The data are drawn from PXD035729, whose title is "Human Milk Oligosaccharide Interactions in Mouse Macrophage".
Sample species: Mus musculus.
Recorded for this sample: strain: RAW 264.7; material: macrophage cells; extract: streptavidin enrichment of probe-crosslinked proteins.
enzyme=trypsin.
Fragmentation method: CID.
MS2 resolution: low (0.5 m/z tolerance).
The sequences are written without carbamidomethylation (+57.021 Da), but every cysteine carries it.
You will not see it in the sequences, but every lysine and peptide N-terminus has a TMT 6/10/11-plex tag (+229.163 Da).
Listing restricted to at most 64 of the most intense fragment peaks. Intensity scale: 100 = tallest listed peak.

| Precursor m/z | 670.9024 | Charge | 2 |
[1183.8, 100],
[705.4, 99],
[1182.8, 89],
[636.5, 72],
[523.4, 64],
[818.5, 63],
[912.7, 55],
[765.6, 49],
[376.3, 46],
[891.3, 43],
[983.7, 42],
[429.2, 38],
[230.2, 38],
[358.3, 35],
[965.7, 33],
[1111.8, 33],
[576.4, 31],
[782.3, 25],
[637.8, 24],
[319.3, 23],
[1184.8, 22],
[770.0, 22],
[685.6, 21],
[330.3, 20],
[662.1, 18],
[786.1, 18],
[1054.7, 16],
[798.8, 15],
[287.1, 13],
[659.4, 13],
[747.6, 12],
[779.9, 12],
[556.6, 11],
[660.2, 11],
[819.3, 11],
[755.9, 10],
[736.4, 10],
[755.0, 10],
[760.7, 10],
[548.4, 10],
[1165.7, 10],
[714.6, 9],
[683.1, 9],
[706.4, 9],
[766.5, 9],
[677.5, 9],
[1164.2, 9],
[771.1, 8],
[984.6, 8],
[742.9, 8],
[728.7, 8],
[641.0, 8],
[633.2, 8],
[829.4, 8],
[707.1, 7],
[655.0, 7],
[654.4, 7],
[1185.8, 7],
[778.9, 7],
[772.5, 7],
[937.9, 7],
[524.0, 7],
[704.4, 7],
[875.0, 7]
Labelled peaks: b1 (287.1), a2 (330.3), b2 (358.3), y1 (376.3), b3 (429.2), y2 (523.4), b4 (576.4), y3 (636.5), precursor-H2O++ (662.1), a5 (677.5), b5 (705.4), b5 isotope (706.4), y4-H2O (747.6), y4 (765.6), y4 isotope (766.5), b6 (818.5), y5 (912.7), b7 (965.7), y6 (983.7), y6 isotope (984.6), y7 (1054.7)
Best match: GAAFEIFK
ID confidence: very strong
Modified residues: only the fixed ones | Formula: C59[13C]8H103N11[15N]2O15 | Theoretical neutral mass: 1339.7906 Da | Precursor error: -0.2 ppm | Share of listed intensity explained: 50% | Protein: ATP-dependent translocase ABCB1 (Abcb1b, P06795) | Position in protein: 359-366 | Observed mass: 1339.790 Da